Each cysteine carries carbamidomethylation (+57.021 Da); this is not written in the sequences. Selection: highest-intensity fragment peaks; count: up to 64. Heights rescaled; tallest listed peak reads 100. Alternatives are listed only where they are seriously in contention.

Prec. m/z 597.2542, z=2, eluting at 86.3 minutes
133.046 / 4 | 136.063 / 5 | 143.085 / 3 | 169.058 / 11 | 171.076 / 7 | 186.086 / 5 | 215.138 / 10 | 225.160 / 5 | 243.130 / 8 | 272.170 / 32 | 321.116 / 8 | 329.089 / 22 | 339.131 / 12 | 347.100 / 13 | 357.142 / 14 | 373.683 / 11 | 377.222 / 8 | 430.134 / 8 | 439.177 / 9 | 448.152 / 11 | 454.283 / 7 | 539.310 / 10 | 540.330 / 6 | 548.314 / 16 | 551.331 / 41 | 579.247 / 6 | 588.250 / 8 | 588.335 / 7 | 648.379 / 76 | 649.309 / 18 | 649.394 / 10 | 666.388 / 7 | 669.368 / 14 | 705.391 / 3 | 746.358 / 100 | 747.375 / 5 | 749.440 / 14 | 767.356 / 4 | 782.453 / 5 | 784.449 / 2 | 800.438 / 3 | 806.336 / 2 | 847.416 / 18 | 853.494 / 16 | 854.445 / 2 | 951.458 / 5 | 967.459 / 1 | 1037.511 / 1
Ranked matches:
* EGCTPPLS(+79.97)PR (0.99)
Precursor error: -0.8 ppm
Share of listed intensity explained: 65%
Bond coverage: 5 of 9
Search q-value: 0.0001
Measured neutral mass: 1192.494 Da
Annotation: 272.170 y2, 439.177 y3, 649.309 y5, 746.358 y6, 373.683 y6++, 847.416 y7, 347.100 b3, 448.152 b4, 454.283 y4-H3PO4, 551.331 y5-H3PO4, 648.379 y6-H3PO4, 749.440 y7-H3PO4, 169.058 b2-H2O, 329.089 b3-H2O, 430.134 b4-H2O, 588.250 parent-H2O++

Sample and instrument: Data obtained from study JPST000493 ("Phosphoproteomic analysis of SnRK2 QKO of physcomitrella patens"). Cleavage enzyme: trypsin. The experiment used TripleTOF 5600 as its mass spectrometer.